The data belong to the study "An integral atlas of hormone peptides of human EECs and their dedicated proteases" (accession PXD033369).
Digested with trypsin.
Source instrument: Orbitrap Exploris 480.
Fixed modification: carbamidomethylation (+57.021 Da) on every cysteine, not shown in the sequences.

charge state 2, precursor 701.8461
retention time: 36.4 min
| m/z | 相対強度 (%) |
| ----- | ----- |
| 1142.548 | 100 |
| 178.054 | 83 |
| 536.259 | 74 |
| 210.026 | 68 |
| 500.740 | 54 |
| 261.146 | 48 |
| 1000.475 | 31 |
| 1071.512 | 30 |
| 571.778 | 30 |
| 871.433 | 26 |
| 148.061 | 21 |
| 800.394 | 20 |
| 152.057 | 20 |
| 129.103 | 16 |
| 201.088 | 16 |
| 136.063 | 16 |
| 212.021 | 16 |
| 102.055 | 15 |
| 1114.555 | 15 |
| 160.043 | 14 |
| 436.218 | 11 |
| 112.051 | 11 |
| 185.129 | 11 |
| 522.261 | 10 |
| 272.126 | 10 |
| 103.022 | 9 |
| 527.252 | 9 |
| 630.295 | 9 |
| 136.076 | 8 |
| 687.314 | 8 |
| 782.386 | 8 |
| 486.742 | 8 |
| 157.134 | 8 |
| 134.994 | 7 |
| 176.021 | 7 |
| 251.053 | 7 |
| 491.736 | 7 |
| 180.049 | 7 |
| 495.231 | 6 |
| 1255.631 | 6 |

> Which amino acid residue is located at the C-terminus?
Glutamate, i.e. E.

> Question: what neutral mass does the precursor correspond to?
1401.678 Da, the result of (m/z minus 1.00728) times 2.

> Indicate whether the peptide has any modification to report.
Negative.

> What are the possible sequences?
#1 ENSREALAEAALE (firm)

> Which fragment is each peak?
148.061 = y1, 261.146 = y2, 687.314 = b6, 800.394 = b7, 871.433 = b8, 436.218 = b8++, 1000.475 = b9, 500.740 = b9++, 1071.512 = b10, 536.259 = b10++, 1142.548 = b11, 571.778 = b11++, 1255.631 = b12, 782.386 = b7-H2O, 491.736 = b9-H2O++, 527.252 = b10-H2O++, 102.055 = a1, 1114.555 = a11, 157.134 = internal AL-CO, 185.129 = internal AL, 201.088 = internal EA, 272.126 = internal AEA

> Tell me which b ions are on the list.
b6, b7, b8, b9, b10, b11 and b12.

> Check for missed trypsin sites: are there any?
Yes, 1; the enzyme did not cut after R4.

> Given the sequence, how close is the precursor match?
The expected m/z is 701.8441, making the error +2.9 ppm.

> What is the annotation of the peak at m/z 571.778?
The m/z 571.778 peak is b11++, meaning the first 11 residues (ENSREALAEAA), charge 2+.